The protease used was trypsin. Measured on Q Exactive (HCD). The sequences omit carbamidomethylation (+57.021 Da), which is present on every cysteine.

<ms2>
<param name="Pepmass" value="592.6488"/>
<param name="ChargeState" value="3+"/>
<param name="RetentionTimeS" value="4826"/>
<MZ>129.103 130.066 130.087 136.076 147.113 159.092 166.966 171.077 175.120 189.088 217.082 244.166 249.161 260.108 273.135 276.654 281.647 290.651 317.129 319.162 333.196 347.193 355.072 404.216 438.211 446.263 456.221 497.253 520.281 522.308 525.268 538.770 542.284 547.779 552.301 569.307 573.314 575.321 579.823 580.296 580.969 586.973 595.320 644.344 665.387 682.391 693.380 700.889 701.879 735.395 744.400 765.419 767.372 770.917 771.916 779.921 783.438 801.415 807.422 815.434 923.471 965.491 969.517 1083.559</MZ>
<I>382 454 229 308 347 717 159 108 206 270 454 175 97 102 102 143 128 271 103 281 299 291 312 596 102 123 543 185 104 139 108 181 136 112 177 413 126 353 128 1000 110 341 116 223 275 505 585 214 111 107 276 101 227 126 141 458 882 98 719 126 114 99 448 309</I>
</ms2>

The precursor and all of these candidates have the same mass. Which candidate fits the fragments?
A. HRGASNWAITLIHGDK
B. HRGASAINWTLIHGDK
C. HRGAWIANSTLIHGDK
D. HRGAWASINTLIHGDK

Result: B, HRGASAINWTLIHGDK. The b and y ions that match come to 8 for A, 17 for B, 8 for C and 8 for D.

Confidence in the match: confident
Ion assignments: {"580.296": "b6", "783.438": "y7", "807.422": "b8", "159.092": "imm(W)", "404.216": "b8++", "693.380": "b7", "456.221": "y4", "682.391": "y6", "969.517": "y8", "569.307": "y5", "129.103": "y1-H2O", "147.113": "y1", "586.973": "p-NH3+++", "1083.559": "y9", "347.193": "b7++", "319.162": "y3", "665.387": "a7", "290.651": "b6++", "130.087": "y1-NH3", "497.253": "b9++", "538.770": "b10-H2O++", "552.301": "a6", "542.284": "y9++", "281.647": "b6-H2O++", "595.320": "b11-H2O++", "547.779": "b10++", "438.211": "y4-H2O"}